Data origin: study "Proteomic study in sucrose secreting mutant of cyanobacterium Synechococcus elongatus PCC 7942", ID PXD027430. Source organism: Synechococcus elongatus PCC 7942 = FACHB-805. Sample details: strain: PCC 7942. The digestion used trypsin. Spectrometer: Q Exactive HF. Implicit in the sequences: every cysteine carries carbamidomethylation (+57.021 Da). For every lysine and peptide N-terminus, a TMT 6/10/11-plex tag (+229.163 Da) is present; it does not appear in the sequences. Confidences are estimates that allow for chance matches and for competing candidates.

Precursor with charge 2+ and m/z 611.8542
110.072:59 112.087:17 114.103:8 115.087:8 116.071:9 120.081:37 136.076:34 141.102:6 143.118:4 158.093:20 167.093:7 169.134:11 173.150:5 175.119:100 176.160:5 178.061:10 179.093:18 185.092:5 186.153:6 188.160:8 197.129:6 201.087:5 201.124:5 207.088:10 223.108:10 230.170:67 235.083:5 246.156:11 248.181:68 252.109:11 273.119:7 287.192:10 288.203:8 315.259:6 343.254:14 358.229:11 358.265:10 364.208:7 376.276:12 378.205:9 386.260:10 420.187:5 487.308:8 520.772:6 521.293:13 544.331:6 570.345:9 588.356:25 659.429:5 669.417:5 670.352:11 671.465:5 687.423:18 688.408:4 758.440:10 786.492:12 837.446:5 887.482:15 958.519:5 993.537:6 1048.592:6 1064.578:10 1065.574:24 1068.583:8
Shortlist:
1. GVTTVVFDR (99%)
Formula: C52[13C]4H92N13[15N]O16 | Calculated mass: 1221.6920 Da | Precursor mass error: +1.5 ppm | Cleavages seen: 7 of 8 | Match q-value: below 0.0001 | Taxon: Synechococcus elongatus | Neutral mass: 1221.694 Da
Matched peaks: 112.09: R-NH3 immonium | 120.08: F immonium | 158.09: y1-NH3+ | 175.12: y1+ | 230.17: tag ion | 273.12: y2-NH3+ | 287.19: b1+ | 358.27: a2+ | 386.26: b2+ | 420.19: y3-NH3+ | 487.31: b3+ | 570.35: b4-H2O+ | 588.36: b4+ | 659.43: a5+ | 669.42: b5-H2O+ | 687.42: b5+ | 786.49: b6+ | 837.45: y7+ | 1048.59: b8+